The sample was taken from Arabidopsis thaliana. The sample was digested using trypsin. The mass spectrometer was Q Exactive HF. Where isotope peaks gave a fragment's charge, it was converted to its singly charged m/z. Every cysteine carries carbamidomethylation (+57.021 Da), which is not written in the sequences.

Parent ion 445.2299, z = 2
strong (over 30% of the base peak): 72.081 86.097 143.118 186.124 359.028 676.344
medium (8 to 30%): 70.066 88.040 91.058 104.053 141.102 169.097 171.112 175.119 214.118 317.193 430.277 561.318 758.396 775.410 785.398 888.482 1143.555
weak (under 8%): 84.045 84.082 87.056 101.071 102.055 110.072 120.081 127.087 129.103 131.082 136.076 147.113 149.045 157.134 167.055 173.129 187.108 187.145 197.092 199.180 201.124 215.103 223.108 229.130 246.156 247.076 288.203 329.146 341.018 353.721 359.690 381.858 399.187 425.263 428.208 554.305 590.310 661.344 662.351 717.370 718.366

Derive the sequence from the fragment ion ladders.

The neutral mass calculated from the precursor m/z 445.2299 and charge 2+ is 888.445 Da.

Take water plus a proton (19.018) as the start and read the y series from the C-terminus:
y1 175.119: +156.101 = R
y2 246.156: +71.037 = A
y3 317.193: +71.037 = A
y4 430.277: +113.084 = L/I
y5 561.318: +131.041 = M
y6 676.344: +115.026 = D
y7 775.410: +99.066 = V
MH+ exceeds the last y ion by 114.04, corresponding to N

b ions in order from the N-terminus, measured from a proton (1.007):
b2 214.118: +213.111 = maybe G + R, or N + V; order not shown
b3 329.146: +115.028 = D

The peptide assignment is NVDMIAAR, for which the calculated mass is 888.449 Da. The steps do not tell L from I, so the letters chosen there are not shown by the ladders.

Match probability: 99%
Fragment matches:
  72.081 Imm-V
  86.097 Imm-L/I
  87.056 a1
  88.040 Imm-D
  104.053 Imm-M
  175.119 y1
  186.124 a2
  187.108 int. VD-CO
  197.092 b2-NH3
  214.118 b2
  215.103 int. VD
  229.130 y2-NH3
  246.156 y2
  247.076 int. DM
  317.193 y3
  329.146 b3
  430.277 y4
  561.318 y5
  676.344 y6
  775.410 y7